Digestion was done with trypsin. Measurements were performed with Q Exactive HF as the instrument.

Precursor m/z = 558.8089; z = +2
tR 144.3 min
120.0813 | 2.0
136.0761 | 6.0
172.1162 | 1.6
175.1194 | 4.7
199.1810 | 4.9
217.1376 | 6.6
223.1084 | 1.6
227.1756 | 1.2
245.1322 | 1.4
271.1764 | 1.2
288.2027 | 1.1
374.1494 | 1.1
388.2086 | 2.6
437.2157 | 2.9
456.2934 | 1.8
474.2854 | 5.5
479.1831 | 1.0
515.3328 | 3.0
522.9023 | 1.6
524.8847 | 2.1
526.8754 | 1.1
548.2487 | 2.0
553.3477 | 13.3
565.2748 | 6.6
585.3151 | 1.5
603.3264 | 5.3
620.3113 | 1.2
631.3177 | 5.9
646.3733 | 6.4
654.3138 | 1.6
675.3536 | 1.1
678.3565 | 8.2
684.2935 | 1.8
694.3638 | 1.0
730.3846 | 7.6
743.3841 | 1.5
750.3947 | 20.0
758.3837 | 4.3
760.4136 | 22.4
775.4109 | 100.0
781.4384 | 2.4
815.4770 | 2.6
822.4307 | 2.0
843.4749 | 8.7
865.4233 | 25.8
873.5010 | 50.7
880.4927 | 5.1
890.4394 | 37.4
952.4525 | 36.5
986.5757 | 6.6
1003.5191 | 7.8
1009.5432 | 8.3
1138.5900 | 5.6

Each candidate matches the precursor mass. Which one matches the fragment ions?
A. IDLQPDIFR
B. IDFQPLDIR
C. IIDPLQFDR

The answer is C. Matched b and y ions stand at 4 for A, 3 for B and 9 for C.

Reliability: very strong
Assigned peaks: [(120.0813, "immonium F"), (175.1194, "y1"), (199.1810, "a2"), (227.1756, "b2"), (388.2086, "y6 2+"), (437.2157, "y3"), (548.2487, "y4-NH3"), (565.2748, "y4"), (678.3565, "y5"), (758.3837, "y6-NH3"), (775.4109, "y6"), (890.4394, "y7"), (1003.5191, "y8")]